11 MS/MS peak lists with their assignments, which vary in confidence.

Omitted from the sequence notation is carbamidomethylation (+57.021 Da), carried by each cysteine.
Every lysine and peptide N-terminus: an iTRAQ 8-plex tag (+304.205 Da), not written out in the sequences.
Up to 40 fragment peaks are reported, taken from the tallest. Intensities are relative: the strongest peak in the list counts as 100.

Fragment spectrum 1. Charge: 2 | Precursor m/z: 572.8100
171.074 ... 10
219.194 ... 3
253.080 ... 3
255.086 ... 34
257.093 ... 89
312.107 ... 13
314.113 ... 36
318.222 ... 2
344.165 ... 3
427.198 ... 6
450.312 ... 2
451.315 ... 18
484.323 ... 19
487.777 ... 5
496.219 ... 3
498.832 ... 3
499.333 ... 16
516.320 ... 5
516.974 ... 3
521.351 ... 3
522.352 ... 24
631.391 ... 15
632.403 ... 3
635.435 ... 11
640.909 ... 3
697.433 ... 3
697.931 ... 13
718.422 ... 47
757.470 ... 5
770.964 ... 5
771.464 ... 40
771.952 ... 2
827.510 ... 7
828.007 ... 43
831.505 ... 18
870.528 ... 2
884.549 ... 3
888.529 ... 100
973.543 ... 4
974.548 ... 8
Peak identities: none
Top candidate: no confident match

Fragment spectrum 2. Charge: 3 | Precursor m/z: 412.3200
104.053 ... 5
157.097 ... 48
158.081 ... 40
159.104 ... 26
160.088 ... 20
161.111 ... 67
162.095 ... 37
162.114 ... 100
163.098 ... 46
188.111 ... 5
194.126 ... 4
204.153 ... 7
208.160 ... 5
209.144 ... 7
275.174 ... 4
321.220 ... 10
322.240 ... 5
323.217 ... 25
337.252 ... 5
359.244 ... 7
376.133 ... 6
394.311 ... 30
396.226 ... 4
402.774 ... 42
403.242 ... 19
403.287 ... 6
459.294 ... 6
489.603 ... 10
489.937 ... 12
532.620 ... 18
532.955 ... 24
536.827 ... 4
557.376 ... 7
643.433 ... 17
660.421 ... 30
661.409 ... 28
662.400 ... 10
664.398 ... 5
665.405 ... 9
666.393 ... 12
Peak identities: none
Top candidate: no peptide assigned

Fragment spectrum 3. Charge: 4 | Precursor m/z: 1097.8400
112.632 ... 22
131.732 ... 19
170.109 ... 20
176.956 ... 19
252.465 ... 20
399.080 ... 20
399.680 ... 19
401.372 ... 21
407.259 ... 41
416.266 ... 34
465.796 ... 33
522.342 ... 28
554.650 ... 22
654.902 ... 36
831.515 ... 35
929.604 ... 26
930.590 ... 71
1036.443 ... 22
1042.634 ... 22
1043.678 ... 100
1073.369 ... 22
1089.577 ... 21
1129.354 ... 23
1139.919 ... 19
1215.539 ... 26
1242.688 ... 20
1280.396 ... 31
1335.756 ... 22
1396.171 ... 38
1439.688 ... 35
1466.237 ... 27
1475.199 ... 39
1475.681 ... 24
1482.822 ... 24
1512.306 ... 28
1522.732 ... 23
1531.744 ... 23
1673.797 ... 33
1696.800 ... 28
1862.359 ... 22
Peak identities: 1696.80 = y14 | 1396.17 = y21++ | 1439.69 = y22++ +S | 1475.20 = y23++ +A | 1531.74 = y24++ +L | 831.52 = b6 | 930.59 = b7 +V | 1043.68 = b8 +L | 1466.24 = y23-H2O++ | 1522.73 = y24-H2O++
Top candidate: VGAVTVVLPSVLASDATIM(ox)KDFATSFYQTLYADNR
How sure: tentative, 60%
Close rivals: something unlisted [tentative, 40%]

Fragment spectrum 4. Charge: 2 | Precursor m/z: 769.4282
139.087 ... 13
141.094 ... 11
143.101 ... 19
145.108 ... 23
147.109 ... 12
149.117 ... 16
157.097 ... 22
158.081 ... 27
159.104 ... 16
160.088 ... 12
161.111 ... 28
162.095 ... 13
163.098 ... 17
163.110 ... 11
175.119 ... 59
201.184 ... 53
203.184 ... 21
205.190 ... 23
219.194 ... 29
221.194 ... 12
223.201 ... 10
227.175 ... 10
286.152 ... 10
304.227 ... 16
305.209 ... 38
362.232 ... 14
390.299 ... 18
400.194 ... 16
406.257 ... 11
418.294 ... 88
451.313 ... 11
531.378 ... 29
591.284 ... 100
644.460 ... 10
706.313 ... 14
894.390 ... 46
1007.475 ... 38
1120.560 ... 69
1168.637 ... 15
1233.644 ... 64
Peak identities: 175.12 = y1 +R | 894.39 = y8 | 1007.48 = y9 +L | 1120.56 = y10 +L | 418.29 = b1 +L | 531.38 = b2 +L | 644.46 = b3 +L | 286.15 = y2-NH3 | 390.30 = a1
Top candidate: LLLAAGM(ox)NMQR
How sure: tentative, 40%
Close rivals: LLLAAGMNM(ox)QR [speculative, 20%]; something unlisted [tentative, 40%]

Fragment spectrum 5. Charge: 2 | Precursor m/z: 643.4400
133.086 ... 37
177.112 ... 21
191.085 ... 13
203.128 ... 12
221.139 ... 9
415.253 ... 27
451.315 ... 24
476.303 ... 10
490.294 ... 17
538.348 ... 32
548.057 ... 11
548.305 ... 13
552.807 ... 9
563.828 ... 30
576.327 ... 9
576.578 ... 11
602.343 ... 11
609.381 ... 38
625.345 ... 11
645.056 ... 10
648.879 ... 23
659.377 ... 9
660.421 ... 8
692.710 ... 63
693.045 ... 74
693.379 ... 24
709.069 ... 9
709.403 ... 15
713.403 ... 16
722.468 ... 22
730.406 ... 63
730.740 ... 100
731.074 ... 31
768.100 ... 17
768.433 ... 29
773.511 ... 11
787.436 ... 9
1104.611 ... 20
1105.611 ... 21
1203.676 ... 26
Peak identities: none
Top candidate: not identified

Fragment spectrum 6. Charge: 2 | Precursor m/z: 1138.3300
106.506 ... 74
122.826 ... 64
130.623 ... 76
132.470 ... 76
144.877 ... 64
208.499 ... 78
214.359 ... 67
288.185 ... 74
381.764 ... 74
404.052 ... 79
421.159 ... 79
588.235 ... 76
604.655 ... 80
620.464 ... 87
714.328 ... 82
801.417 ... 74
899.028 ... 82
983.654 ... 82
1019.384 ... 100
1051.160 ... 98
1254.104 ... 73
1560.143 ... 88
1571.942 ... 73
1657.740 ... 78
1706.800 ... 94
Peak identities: none
Top candidate: no confident match

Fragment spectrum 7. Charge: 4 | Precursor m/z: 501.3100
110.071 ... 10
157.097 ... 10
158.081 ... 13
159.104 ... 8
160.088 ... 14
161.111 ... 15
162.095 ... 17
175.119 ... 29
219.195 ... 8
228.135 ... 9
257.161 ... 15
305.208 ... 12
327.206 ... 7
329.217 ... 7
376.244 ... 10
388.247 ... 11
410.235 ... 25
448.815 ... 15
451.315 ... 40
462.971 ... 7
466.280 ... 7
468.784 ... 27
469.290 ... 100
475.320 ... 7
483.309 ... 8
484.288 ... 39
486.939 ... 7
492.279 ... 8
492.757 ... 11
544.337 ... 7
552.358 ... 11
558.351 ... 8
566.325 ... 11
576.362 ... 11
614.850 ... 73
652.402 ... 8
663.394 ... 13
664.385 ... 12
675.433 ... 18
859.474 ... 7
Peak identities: 175.12 = y1 +R | 566.33 = y8++ | 614.85 = y9++ +P | 410.24 = y9+++ | 664.39 = y10++ +V | 376.24 = b1 +A | 475.32 = b2 +V | 576.36 = b3 +T | 675.43 = b4 +V | 558.35 = b3-H2O
Top candidate: AVTVVPPKASDGPR
How sure: fair, 65%
Close rivals: something unlisted [speculative, 35%]

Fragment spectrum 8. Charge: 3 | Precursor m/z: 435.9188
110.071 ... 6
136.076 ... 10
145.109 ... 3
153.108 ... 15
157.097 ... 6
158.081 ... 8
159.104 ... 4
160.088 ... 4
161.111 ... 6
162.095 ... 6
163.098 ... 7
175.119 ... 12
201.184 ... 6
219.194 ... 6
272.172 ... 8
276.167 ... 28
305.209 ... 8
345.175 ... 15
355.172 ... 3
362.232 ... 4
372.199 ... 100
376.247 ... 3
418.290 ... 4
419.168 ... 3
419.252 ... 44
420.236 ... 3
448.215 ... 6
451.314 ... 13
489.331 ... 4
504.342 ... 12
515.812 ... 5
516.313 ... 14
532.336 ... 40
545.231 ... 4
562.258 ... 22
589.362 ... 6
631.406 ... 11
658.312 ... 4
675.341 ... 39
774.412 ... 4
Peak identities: 175.12 = y1 +R | 276.17 = y2 +T | 448.22 = y4 +GD | 562.26 = y5 +N | 675.34 = y6 +L | 774.41 = y7 +V | 419.25 = b1 +N | 532.34 = b2 +L | 631.41 = b3 +V | 545.23 = y5-NH3 | 658.31 = y6-NH3 | 504.34 = a2
Top candidate: NLVLNGDTR
How sure: firm, 98%
Modifications: only the fixed ones | Theoretical neutral mass: 1304.7355 Da | Bonds covered: 7 of 8 | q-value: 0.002 | Species: Phaeodactylum tricornutum

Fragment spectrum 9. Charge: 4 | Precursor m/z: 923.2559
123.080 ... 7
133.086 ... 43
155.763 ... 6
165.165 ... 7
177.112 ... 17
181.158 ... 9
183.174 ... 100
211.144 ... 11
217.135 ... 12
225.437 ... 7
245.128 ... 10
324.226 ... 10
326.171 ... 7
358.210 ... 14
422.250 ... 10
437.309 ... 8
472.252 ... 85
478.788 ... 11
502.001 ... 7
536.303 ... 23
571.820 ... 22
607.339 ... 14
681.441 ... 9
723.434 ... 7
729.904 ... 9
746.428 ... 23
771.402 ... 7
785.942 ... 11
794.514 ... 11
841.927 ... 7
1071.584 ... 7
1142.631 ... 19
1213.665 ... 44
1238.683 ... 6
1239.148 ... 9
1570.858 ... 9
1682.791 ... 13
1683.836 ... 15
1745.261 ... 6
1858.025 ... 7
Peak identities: none
Top candidate: not identified

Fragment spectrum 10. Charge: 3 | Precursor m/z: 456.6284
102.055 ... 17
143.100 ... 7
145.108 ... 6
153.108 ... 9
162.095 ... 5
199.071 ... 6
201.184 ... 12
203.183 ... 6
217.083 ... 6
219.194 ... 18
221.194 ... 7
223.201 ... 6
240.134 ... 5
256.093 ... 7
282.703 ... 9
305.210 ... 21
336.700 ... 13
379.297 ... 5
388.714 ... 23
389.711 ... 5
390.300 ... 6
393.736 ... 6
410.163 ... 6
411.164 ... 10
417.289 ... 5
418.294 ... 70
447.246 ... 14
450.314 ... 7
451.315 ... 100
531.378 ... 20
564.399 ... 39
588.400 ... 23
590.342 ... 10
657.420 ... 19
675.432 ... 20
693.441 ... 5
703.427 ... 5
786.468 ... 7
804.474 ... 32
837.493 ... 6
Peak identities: 451.32 = y1 +K | 564.40 = y2 +L | 282.70 = y2++ | 693.44 = y3 +E | 837.49 = y5 +GS | 418.29 = b1 +L | 531.38 = b2 +L | 588.40 = b3 +G | 675.43 = b4 +S | 804.47 = b5 +E | 657.42 = b4-H2O | 786.47 = b5-H2O | 390.30 = a1 | 102.06 = E immonium | 305.21 = tag ion
Top candidate: LLGSELK
How sure: good, 90%
Modifications: only the fixed ones | Theoretical neutral mass: 1366.8645 Da | Bonds covered: 6 of 6 | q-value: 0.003 | Species: Phaeodactylum tricornutum

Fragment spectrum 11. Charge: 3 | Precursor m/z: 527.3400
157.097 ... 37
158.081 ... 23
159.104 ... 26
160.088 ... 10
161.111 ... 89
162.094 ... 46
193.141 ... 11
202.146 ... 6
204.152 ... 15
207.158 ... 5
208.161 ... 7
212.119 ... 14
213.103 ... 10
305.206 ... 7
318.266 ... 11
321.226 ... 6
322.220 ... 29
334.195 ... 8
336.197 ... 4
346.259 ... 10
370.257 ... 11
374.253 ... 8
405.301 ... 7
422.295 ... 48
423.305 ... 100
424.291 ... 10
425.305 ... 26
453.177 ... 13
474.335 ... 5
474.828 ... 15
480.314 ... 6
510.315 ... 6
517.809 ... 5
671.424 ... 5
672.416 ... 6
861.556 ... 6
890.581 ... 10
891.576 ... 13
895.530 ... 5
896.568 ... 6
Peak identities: none
Top candidate: unassigned

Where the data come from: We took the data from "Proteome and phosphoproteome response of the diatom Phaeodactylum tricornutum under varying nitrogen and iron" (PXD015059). Source species: Phaeodactylum tricornutum. Digestion protease: trypsin. Measured on LTQ Orbitrap Velos.